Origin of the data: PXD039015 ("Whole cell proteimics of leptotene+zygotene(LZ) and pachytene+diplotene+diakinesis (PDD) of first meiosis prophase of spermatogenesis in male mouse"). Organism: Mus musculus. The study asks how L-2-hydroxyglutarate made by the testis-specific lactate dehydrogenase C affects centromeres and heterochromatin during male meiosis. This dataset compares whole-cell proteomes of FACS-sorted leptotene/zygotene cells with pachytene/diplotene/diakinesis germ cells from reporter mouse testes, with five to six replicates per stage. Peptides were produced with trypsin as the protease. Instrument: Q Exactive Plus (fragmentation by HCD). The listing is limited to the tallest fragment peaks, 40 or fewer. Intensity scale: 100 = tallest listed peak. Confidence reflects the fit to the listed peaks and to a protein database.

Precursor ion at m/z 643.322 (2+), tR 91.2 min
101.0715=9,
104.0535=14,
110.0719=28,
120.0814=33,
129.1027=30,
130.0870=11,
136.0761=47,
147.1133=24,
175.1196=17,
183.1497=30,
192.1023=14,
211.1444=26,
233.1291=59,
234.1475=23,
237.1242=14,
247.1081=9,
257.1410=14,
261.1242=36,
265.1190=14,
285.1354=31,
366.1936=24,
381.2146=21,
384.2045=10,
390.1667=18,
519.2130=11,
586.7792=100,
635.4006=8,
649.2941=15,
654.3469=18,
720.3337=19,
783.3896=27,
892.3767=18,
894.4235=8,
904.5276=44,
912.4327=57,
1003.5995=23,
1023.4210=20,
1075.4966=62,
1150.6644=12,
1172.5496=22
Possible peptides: {"IPYEESSVFSK": 0.99}
Calculated monoisotopic mass: 1284.6238 Da; Matched intensity: 65%; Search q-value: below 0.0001; Protein match: HSPB1-associated protein 1 (Hspbap1, Q8BK58); Position in protein: 209-219; Taxon: Mus musculus
Peak identities:
101.0715=9 <unassigned>,
104.0535=14 <unassigned>,
110.0719=28 <unassigned>,
120.0814=33 <Imm-F>,
129.1027=30 <y1-H2O>,
130.0870=11 <y1-NH3>,
136.0761=47 <Imm-Y>,
147.1133=24 <y1>,
175.1196=17 <unassigned>,
183.1497=30 <a2>,
192.1023=14 <unassigned>,
211.1444=26 <b2>,
233.1291=59 <int. PY-CO>,
234.1475=23 <y2>,
237.1242=14 <unassigned>,
247.1081=9 <unassigned>,
257.1410=14 <unassigned>,
261.1242=36 <int. PY>,
265.1190=14 <unassigned>,
285.1354=31 <unassigned>,
366.1936=24 <unassigned>,
381.2146=21 <y3>,
384.2045=10 <unassigned>,
390.1667=18 <int. PYE>,
519.2130=11 <int. PYEE>,
586.7792=100 <y10²⁺>,
635.4006=8 <unassigned>,
649.2941=15 <unassigned>,
654.3469=18 <y6>,
720.3337=19 <unassigned>,
783.3896=27 <y7>,
892.3767=18 <unassigned>,
894.4235=8 <y8-H2O>,
904.5276=44 <unassigned>,
912.4327=57 <y8>,
1003.5995=23 <unassigned>,
1023.4210=20 <unassigned>,
1075.4966=62 <y9>,
1150.6644=12 <unassigned>,
1172.5496=22 <y10>
Probable second peptide in the scan: YTMGDAPDFDR/2 at m/z 644.27, with y1 = 175.12, b2 = 265.12, y5 = 649.29, y6 = 720.33, y8 = 892.38, y9 = 1023.42